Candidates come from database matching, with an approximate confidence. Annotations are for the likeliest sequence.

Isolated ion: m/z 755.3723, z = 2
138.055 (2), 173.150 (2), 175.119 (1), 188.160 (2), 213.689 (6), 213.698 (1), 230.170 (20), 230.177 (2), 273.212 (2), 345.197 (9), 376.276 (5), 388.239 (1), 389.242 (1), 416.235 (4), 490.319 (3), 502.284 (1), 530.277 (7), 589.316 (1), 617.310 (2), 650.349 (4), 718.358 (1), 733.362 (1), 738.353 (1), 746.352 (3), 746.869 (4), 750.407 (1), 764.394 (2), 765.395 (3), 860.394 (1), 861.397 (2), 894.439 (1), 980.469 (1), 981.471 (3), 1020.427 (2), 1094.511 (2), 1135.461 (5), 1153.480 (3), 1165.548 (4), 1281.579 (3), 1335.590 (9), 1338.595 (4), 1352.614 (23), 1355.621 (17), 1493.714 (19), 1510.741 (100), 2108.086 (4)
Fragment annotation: 376.276 (y1 +K(+229.16)), 490.319 (y2 +N), 650.349 (y3 +C(+57.02)), 764.394 (y4 +N), 980.469 (y6 +SE), 1094.511 (y7 +N), 1165.548 (y8 +A), 345.197 (b1 +(+229.16)-D), 416.235 (b2 +A), 530.277 (b3 +N), 617.310 (b4 +S), 746.352 (b5 +E), 860.394 (b6 +N), 1020.427 (b7 +C(+57.02)), 388.239 (a2), 502.284 (a3), 589.316 (a4), 718.358 (a5), 230.170 (whole tag)
Possible identities:
#1 (+229.16)-DANSENC(+57.02)NK(+229.16)	confident
Molecular formula: C54[13C]8H102N16[15N]2O23S; Precursor error: +0.4 ppm; Matched intensity: 25%; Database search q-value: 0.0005; Protein match: Desmoplakin (DSP, P15924); Organism: Homo sapiens; Observed mass: 1508.730 Da

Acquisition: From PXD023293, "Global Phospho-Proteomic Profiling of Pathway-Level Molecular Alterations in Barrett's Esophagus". organism=Homo sapiens. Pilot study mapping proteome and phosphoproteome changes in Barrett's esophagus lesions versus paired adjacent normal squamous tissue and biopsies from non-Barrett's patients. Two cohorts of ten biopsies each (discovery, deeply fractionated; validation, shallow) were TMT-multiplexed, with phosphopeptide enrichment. The enzyme used for digestion was trypsin. For these measurements the instrument was Q Exactive HF-X. Peaks come from MaxQuant's processed lists, in which most multiply charged fragments are given as 1+.